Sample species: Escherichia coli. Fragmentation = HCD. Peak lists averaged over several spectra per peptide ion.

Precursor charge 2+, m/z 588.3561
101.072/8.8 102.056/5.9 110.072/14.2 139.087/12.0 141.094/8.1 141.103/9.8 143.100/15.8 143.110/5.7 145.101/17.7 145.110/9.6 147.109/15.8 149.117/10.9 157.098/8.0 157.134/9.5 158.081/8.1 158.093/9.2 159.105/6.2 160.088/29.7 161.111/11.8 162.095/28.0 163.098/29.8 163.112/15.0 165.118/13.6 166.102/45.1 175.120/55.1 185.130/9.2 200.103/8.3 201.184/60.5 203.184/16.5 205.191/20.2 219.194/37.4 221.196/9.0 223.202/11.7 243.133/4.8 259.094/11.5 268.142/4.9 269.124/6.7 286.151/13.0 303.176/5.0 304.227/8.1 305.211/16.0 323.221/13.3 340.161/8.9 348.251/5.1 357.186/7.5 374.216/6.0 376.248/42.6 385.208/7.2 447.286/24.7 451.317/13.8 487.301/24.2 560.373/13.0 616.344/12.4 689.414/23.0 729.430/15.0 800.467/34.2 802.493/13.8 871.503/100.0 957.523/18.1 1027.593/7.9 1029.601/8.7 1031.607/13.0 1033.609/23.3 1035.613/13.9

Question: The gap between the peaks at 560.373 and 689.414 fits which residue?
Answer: Difference 129.041, in line with glutamate (E) (residue mass 129.043).

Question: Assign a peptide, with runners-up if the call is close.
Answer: [iTRAQ8plex]-AAIELAQR
Posterior probability: 0.99

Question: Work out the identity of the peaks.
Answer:
  175.120 y1
  303.176 y2
  374.216 y3
  487.301 y4
  616.344 y5
  729.430 y6
  800.467 y7
  376.248 b1
  447.286 b2
  560.373 b3
  689.414 b4
  802.493 b5
  158.093 y1-NH3
  286.151 y2-NH3
  357.186 y3-NH3
  348.251 a1
  101.072 imm Q
  102.056 imm E
  305.211 cleaved tag

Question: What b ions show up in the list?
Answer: b1, b2, b3, b4 and b5.

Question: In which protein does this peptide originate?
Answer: Dual-action ribosomal maturation protein DarP (darP, P0A8X0), residues 65 to 72.